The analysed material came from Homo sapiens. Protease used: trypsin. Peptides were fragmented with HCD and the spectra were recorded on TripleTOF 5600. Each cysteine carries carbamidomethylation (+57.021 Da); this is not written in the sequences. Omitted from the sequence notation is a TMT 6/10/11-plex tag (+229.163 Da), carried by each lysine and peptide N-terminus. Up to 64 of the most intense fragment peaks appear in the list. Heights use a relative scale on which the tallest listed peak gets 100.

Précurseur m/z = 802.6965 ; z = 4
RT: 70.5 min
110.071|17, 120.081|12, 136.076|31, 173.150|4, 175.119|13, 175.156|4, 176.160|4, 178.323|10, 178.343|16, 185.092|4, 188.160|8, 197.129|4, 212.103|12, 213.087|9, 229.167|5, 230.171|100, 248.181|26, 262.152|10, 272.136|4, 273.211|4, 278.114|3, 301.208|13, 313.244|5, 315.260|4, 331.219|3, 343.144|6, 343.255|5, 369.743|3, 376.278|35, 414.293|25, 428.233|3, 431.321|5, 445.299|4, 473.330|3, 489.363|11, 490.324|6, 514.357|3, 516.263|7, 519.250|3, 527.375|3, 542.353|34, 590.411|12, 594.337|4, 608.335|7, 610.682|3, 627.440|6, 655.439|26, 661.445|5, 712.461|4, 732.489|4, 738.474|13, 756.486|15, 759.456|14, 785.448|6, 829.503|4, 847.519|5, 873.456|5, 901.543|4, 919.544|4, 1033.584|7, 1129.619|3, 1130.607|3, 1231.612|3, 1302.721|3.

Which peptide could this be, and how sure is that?
AIQLTYNPDESSKPNMIDAATLK
Confidence: high
Lower-ranked matches: none

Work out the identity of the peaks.
376.278	y1
489.363	y2
590.411	y3
661.445	y4
732.489	y5
847.519	y6
1302.721	y10
301.208	b1
414.293	b2
542.353	b3
655.439	b4
756.486	b5
919.544	b6
1033.584	b7
829.503	y6-H2O
594.337	y9-H2O++
738.474	b5-H2O
901.543	b6-H2O
273.211	a1
514.357	a3
627.440	a4
185.092	int PD-CO
212.103	int NP
213.087	int PD
278.114	int YN
343.144	int PNM
445.299	int SK
873.456	int PDESSK
136.076	Y immonium
230.171	cleaved tag

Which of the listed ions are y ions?
y1, y2, y3, y4, y5, y6 and y10.